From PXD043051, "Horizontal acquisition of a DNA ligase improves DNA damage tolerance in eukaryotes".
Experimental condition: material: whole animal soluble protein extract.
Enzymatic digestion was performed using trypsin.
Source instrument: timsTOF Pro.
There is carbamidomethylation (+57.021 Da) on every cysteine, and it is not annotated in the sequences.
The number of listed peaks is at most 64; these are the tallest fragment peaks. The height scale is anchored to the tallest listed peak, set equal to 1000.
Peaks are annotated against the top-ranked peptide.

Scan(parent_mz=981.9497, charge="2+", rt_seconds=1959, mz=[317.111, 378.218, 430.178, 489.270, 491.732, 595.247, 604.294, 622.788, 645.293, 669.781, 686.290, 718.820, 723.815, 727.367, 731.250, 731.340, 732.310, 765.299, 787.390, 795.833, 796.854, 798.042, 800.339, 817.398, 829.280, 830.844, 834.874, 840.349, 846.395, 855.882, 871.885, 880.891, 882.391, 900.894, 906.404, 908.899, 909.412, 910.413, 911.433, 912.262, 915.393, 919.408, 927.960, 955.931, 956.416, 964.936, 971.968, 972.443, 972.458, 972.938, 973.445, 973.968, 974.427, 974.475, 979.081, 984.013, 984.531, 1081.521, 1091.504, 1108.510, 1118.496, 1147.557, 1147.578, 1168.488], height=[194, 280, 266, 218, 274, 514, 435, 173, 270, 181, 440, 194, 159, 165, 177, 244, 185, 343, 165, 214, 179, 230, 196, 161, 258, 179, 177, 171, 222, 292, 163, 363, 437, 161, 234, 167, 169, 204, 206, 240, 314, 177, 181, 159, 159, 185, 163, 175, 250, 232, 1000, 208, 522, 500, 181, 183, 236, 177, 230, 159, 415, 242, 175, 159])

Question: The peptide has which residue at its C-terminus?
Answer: K, lysine.

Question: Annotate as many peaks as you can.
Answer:
- 489.27: y5
- 604.29: y6
- 882.39: y8
- 1118.50: y10
- 595.25: b5
- 732.31: b6
- 491.73: b8²⁺
- 1081.52: b9
- 622.79: b10²⁺
- 830.84: b14²⁺
- 908.90: b16²⁺
- 871.89: b15-NH3²⁺
- 972.94: precursor-H2O²⁺
- 973.45: precursor-NH3²⁺

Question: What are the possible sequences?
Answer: NHDDLHLHVYDDDAVGK
Estimated probability: 98%

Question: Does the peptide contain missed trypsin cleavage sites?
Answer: None.

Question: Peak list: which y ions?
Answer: y5, y6, y8 and y10.

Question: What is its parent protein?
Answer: C2 domain-containing protein (EDS130_LOCUS28705, A0A815GKV9, Adineta ricciae), residues 65 to 81 (shared; other genes: 1).

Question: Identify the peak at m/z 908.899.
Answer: Ion: b16²⁺. m/z: 908.899. Corresponds to the first 16 residues (NHDDLHLHVYDDDAVG), charge 2+.